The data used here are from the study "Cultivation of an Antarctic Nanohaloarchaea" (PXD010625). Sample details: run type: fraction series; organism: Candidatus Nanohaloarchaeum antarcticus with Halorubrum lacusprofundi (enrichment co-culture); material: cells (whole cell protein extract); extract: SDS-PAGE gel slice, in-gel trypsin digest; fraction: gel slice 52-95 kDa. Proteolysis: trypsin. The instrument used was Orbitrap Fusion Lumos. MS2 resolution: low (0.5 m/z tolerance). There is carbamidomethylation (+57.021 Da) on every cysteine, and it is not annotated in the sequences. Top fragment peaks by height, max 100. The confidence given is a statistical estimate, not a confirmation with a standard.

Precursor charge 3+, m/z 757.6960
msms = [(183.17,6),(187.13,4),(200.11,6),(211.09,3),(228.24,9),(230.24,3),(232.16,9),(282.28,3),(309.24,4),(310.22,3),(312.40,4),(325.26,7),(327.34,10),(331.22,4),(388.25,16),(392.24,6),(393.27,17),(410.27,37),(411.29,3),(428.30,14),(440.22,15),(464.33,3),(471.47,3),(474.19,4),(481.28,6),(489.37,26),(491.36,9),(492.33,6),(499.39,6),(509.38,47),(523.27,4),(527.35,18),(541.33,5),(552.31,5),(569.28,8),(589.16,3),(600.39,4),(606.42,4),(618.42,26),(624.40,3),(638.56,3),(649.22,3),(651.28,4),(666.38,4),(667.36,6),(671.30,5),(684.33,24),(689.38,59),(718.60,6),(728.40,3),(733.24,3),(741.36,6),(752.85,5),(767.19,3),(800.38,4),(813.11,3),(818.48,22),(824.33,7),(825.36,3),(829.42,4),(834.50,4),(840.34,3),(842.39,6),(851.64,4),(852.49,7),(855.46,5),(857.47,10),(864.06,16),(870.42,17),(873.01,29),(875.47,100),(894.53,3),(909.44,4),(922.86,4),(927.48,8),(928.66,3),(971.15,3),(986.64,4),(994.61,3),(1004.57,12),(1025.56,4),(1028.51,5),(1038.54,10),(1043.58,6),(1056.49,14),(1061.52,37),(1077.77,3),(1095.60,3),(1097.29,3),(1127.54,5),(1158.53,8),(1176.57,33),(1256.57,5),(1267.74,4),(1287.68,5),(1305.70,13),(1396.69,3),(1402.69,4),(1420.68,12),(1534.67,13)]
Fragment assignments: 875.47 is y9, 689.38 is y7, 509.38 is b5-H2O, 1061.52 is y11, 1176.57 is y12, 873.01 is y17++, 618.42 is y6, 489.37 is y5, 818.48 is y8, 527.35 is b5, 388.25 is y4, 864.06 is y17-H2O++, 428.30 is b4, 1534.67 is y15, 1305.70 is y13, 1420.68 is y14, 1004.57 is y10, 327.34 is b3, 857.47 is y9-H2O, 228.24 is b2, 232.16 is y2, 1158.53 is y12-H2O, 824.33 is y16++, 1043.58 is y11-H2O, 200.11 is a2, 499.39 is a5, 834.50 is b8-NH3, 851.64 is b8, 309.24 is b3-H2O, 331.22 is y3, 1267.74 is b12, 600.39 is y6-H2O, 624.40 is b6, 1396.69 is b13, 971.15 is b19++, 1095.60 is b10
Possible sequences:
* QVVTVPLNDEDGEGEAETGVGR (confidence 0.98)
Mods: none
Error: -0.0 ppm
Share of listed intensity explained: 61%
Bonds covered: 19 of 21
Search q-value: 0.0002
Neutral mass: 2270.066 Da
Stretches of unproven order: Q1-V2, G21-R22